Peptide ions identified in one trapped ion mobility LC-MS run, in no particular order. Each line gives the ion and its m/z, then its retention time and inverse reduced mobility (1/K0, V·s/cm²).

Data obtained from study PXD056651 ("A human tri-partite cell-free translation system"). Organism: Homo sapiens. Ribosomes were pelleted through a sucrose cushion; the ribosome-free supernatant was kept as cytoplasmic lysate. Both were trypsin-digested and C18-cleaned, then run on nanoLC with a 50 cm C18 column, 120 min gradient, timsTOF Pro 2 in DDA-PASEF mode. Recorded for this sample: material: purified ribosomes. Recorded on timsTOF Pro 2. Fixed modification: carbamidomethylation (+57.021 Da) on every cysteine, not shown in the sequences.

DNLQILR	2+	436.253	51.3	0.770
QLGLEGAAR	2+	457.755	31.9	0.802
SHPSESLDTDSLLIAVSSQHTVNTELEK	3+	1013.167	79.7	1.167
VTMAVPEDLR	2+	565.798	58.4	0.902
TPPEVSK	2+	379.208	11.7	0.725
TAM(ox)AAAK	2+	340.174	1.6	0.660
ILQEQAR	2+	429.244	16.8	0.769
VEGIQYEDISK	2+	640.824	46.5	0.931
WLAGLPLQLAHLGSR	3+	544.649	97.2	0.836
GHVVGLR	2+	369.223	14.2	0.733
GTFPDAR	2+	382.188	22.0	0.717
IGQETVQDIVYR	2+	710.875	59.8	0.984
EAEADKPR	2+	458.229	7.1	0.797
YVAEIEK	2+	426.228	24.8	0.789
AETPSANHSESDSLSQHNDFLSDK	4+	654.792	39.9	0.880
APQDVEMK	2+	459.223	17.7	0.789
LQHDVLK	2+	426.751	15.1	0.805
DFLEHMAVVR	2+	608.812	66.4	0.917
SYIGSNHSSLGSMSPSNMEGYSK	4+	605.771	46.6	0.862
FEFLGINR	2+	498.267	75.6	0.830
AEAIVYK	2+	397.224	24.3	0.722
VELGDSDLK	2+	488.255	36.7	0.827
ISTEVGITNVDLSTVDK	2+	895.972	74.7	1.108
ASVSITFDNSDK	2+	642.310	48.9	0.920
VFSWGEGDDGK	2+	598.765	48.4	0.902
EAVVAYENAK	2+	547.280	27.2	0.855
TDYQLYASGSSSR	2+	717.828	35.9	0.972
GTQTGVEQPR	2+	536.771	12.5	0.829
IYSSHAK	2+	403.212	7.5	0.770
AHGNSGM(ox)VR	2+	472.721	1.2	0.781
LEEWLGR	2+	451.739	50.0	0.777
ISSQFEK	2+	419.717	18.7	0.751
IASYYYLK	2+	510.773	50.8	0.848
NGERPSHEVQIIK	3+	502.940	20.8	0.814
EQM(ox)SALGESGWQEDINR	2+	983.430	56.6	1.123
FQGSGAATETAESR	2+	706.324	19.0	0.938
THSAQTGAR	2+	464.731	0.2	0.762
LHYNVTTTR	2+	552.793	20.7	0.880